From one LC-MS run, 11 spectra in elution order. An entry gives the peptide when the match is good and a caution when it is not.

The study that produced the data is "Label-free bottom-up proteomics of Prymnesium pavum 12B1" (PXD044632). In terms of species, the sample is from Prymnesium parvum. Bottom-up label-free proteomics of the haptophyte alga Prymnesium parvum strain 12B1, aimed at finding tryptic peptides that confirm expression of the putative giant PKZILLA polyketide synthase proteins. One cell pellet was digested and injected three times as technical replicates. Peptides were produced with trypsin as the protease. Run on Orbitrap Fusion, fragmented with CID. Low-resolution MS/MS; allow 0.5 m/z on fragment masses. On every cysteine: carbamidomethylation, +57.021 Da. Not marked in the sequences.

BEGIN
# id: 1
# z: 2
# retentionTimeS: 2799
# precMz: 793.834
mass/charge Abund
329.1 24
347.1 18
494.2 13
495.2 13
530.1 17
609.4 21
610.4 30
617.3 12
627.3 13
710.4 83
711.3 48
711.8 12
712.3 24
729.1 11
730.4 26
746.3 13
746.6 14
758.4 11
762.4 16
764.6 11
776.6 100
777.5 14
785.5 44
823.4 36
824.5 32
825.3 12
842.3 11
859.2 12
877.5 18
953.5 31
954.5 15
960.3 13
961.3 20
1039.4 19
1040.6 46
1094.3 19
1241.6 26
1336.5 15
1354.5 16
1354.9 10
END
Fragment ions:
- y4, 494.2
- y5, 609.4
- y6, 710.4
- y7, 823.4
- y9, 1039.4
- b8, 877.5
- b5-H2O, 530.1
- b6-H2O, 617.3
- b7-H2O, 746.3
- b8-H2O, 859.2
- b9-H2O, 960.3
- b9-NH3, 961.3
- b12-NH3, 1336.5
- b3-H2O or y3-H2O, 329.1
- b3 or y3, 347.1
- y6 iso1, 711.3
Top candidate: EGCSNSEITDM[Oxidation]ISK
Match confidence: confident

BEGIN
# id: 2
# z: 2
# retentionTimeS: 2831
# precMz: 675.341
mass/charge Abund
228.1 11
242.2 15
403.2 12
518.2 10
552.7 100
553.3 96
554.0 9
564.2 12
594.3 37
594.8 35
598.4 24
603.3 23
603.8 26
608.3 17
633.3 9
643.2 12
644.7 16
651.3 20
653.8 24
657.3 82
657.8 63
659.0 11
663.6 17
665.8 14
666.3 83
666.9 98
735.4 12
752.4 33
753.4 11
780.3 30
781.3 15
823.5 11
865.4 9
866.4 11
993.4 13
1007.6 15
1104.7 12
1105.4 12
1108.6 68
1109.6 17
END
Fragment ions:
- y7, 735.4
- y10, 1007.6
- y11, 1108.6
- b2, 242.2
- b6-NH3, 598.4
- parent-H2O++, 666.3
- y11 iso1, 1109.6
Top candidate: LQTGQSGSMTALR
Match confidence: fairly confident

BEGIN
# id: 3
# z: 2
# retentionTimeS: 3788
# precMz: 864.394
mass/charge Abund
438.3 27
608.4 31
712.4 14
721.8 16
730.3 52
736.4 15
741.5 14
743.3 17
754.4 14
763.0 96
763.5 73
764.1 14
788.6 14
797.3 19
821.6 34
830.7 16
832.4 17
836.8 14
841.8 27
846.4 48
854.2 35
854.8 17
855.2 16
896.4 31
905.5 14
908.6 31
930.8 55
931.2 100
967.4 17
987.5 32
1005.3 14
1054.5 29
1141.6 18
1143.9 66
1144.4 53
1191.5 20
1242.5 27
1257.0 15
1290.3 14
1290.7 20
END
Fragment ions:
- y4, 438.3
- y6, 608.4
- y8, 736.4
- y9, 896.4
- y10, 967.4
- y11, 1054.5
- y12, 1141.6
- y13, 1242.5
- y15++, 721.8
- b9, 832.4
- b13, 1191.5
- b14, 1290.7
- b8-H2O, 743.3
Top candidate: DGIAETSSACGAAVGAYK
Match confidence: confident

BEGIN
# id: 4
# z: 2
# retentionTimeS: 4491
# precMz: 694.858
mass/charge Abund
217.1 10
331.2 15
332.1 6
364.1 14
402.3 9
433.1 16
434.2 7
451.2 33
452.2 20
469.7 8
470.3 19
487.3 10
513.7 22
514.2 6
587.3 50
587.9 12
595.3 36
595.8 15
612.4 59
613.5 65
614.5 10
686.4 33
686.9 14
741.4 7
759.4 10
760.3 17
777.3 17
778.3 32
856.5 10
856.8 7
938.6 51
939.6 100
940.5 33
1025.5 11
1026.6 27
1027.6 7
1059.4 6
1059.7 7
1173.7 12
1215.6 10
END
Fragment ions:
- y3, 331.2
- y4, 402.3
- y6, 612.4
- y9, 938.6
- y9++, 469.7
- y10, 1025.5
- b2, 217.1
- b3, 364.1
- b4, 451.2
- b7, 777.3
- y6-NH3, 595.3
- b4-H2O, 433.1
- b7-H2O, 759.4
- b7-NH3, 760.3
- b8-H2O, 856.5
Top candidate: SEFSPTQPLAGVR
Match confidence: confident

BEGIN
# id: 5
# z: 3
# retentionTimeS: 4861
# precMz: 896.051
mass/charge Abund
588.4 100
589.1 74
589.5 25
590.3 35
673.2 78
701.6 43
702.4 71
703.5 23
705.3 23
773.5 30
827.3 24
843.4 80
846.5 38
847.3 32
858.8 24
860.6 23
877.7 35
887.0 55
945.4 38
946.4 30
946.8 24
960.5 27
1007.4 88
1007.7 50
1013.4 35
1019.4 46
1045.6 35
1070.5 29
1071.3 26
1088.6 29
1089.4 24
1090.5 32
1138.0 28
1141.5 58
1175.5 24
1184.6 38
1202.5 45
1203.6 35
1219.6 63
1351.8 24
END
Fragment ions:
- y5, 673.2
- y7, 843.4
- y9, 1013.4
- y10, 1141.5
- y12, 1351.8
- b10, 960.5
- b15++, 773.5
- b20++, 1007.7
- b22++, 1138.0
- b23++, 1219.6
Top candidate: AADAQCGTNASCKPIQGLGICTYDD
Match confidence: fairly confident

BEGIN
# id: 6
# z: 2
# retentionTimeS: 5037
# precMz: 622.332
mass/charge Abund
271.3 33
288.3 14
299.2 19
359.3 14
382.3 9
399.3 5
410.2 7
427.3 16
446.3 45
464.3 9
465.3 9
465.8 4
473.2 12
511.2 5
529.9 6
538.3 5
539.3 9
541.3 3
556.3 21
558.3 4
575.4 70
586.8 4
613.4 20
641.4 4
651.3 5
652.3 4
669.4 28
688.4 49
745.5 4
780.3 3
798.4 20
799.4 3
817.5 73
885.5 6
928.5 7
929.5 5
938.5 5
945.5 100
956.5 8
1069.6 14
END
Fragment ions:
- y2, 288.3
- y3, 359.3
- y4, 446.3
- y5, 575.4
- y6, 688.4
- y7, 817.5
- y8, 945.5
- y8++, 473.2
- y9++, 529.9
- y11++, 586.8
- b4, 299.2
- b5, 427.3
- b6, 556.3
- b7, 669.4
- b8, 798.4
- b9, 885.5
- b10, 956.5
- b11, 1069.6
- y8-H2O++, 464.3
- b5-NH3, 410.2
- b6-H2O, 538.3
- b6-NH3, 539.3
- b7-H2O, 651.3
- b8-H2O, 780.3
- b10-H2O, 938.5
- a5, 399.3
- a7, 641.4
- a4 or y2-NH3, 271.3
- parent-H2O++, 613.4
Top candidate: AGGIQEIESAIR
Match confidence: confident

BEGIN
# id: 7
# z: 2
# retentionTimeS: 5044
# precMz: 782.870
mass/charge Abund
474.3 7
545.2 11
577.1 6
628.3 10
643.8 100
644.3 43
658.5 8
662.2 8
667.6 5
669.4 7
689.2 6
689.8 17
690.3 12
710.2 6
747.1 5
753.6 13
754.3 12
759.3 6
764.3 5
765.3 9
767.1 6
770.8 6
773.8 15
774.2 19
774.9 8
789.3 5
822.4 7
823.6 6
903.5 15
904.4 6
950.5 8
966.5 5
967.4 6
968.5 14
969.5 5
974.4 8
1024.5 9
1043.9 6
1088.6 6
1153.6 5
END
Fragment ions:
- y4, 474.3
- y5, 545.2
- y6, 658.5
- y7, 789.3
- y8, 903.5
- y9, 974.4
- y10, 1088.6
- y12++, 643.8
- b6, 662.2
- b7-NH3, 759.3
- parent-H2O++, 773.8
- y8 iso1, 904.4
Top candidate: YDPTNANMLAEVAR
Match confidence: confident

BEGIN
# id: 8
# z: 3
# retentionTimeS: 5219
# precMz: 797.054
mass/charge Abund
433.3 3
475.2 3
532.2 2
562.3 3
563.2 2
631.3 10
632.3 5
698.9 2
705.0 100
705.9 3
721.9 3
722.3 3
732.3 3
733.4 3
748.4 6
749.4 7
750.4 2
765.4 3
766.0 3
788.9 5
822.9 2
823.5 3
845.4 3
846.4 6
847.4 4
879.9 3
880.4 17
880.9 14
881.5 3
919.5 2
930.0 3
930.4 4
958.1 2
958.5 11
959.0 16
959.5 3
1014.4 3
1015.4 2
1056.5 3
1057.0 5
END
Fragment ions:
- y16++, 880.4
- y18++, 958.1
- b4, 475.2
- b5, 532.2
- b6, 631.3
- b9-H2O, 930.4
Top candidate: YDPVGVDDSPAFRPQAAPMSLR
Match confidence: fairly confident

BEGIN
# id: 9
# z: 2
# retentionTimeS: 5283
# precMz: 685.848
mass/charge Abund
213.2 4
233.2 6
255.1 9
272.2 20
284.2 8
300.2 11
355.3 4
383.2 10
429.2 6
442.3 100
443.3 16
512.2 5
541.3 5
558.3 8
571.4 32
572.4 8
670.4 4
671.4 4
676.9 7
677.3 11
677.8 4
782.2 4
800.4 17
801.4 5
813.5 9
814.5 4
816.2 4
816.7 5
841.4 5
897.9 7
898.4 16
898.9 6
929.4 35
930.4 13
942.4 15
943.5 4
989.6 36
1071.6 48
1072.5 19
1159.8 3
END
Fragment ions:
- y4, 442.3
- y5, 571.4
- y7, 813.5
- y8, 942.4
- y9, 1071.6
- b2, 300.2
- b3, 429.2
- b4, 558.3
- b6, 800.4
- b7, 929.4
- a2, 272.2
- parent-H2O++, 676.9
- y4 iso1, 443.3
- y5 iso1, 572.4
- b6 iso1, 801.4
- y7 iso1, 814.5
- b7 iso1, 930.4
- y8 iso1, 943.5
- y9 iso1, 1072.5
Top candidate: WIEEELEPGLR
Match confidence: confident

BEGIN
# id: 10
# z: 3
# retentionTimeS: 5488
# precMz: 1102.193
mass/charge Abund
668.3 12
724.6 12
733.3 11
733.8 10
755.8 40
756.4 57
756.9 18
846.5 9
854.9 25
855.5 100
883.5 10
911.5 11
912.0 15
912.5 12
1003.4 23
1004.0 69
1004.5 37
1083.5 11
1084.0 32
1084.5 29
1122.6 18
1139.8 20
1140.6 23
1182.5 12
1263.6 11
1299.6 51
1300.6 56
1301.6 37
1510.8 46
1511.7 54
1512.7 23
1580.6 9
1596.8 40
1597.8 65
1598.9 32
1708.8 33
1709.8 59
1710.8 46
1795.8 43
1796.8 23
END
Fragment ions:
- y5, 668.3
- y10, 1182.5
- y14, 1510.8
- y14++, 755.8
- y16, 1708.8
- y16++, 854.9
- y19++, 1004.0
- y20++, 1083.5
- b12, 1299.6
- b11-NH3, 1122.6
- y17++ or a9, 911.5
- b11 or y21++, 1139.8
- y14 iso1, 1511.7
Top candidate: ILQGAHDFGSICPSLPTPGSSSGQEIQETYK
Match confidence: tentative

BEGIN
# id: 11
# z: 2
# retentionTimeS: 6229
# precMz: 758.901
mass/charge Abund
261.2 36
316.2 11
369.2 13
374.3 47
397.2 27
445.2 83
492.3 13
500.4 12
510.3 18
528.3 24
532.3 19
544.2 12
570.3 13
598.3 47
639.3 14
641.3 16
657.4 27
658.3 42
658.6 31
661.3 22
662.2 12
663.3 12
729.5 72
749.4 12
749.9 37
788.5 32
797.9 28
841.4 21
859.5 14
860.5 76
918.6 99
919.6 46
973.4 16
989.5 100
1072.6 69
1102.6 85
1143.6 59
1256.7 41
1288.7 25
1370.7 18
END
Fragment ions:
- y2, 261.2
- y3, 374.3
- y4, 445.2
- y5, 544.2
- y6, 658.3
- y7, 729.5
- y8, 860.5
- y9, 989.5
- y10, 1102.6
- y12, 1288.7
- b3, 316.2
- b5, 528.3
- b6, 657.4
- b7, 788.5
- b8, 859.5
- b9, 973.4
- b10, 1072.6
- b11, 1143.6
- b12, 1256.7
- b13, 1370.7
- y6-NH3, 641.3
- b4-H2O, 397.2
- b5-H2O, 510.3
- b6-H2O, 639.3
- b8-H2O, 841.4
- a5, 500.4
- parent-H2O++, 749.9
Top candidate: VESVLEMANVALNK
Match confidence: confident